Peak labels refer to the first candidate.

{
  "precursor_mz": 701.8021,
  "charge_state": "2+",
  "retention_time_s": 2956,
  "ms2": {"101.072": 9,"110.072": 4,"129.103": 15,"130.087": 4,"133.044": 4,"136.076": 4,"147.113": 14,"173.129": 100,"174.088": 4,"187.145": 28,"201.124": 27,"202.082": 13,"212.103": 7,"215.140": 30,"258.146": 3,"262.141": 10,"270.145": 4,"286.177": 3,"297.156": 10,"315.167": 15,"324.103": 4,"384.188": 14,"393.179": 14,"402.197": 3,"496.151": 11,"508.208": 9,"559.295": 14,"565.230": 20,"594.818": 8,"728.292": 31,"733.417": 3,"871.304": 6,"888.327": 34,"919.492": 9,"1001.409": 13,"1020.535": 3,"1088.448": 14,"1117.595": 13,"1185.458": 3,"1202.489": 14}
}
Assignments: 147.113 y1; 262.141 y2; 393.179 y3; 508.208 y4; 565.230 y5; 728.292 y6; 888.327 y7; 1001.409 y8; 1088.448 y9; 1202.489 y10; 201.124 b2; 315.167 b3; 402.197 b4; 129.103 y1-H2O; 130.087 y1-NH3; 871.304 y7-NH3; 1185.458 y10-NH3; 297.156 b3-H2O; 384.188 b4-H2O; 173.129 a2; 174.088 int(NS-CO); 202.082 int(NS); 324.103 int(C[+57.0215]Y); 496.151 int(C[+57.0215]YGD); 133.044 Imm-C(cam); 136.076 Imm-Y
First choice: SLNSLC[+57.0215]YGDMDK (0.99)
Formula: C57H91N15O22S2
Mass error: -0.6 ppm
Share of listed intensity explained: 75%
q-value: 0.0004
Source protein: Copine-3 (CPNE3, O75131)
Neutral mass: 1401.590 Da
Peptide ends: one end was not made by the enzyme
Residues whose order the peaks leave open: S1-L2

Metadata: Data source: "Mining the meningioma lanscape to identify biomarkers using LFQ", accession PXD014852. Species sampled: Homo sapiens. Experimental condition: material: brain tumor tissue; clinical group: meningioma. The proteins were cleaved with trypsin. Fragmentation was carried out by HCD, with Q Exactive as the instrument.